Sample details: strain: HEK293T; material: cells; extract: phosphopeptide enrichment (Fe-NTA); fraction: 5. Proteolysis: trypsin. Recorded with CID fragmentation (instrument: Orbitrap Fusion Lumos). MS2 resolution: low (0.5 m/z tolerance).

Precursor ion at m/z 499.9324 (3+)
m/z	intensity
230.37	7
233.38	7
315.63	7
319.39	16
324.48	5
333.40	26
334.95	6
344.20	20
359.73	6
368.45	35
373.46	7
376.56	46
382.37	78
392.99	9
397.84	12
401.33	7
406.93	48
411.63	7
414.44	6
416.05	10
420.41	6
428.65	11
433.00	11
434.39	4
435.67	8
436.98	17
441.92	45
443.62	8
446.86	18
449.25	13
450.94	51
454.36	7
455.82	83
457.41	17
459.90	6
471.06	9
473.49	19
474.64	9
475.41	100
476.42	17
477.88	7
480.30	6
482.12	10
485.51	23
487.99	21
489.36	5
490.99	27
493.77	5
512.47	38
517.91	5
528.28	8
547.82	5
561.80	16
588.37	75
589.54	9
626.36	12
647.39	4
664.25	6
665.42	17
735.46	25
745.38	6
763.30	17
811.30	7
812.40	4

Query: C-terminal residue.
Lysine [K].

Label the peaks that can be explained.
* 333.40 = b4-98^2+
* 368.45 = y4^2+
* 376.56 = y1
* 382.37 = b4^2+
* 406.93 = b5-98^2+
* 436.98 = y5^2+
* 446.86 = b5-18^2+
* 455.82 = b5^2+
* 457.41 = y2-18
* 475.41 = y2
* 476.42 = y2 isotope
* 512.47 = b6^2+
* 528.28 = b3-98
* 561.80 = b7^2+
* 588.37 = y3
* 589.54 = y3 isotope
* 626.36 = b3
* 665.42 = b4-98
* 735.46 = y4
* 763.30 = b4

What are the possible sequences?
[TMT6plex]-S[Phospho]NDHFIVK[TMT6plex], firm

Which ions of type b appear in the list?
b3, b4, b5, b6 and b7.

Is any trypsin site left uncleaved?
No missed cleavages.

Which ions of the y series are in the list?
y1, y2, y3, y4 and y5.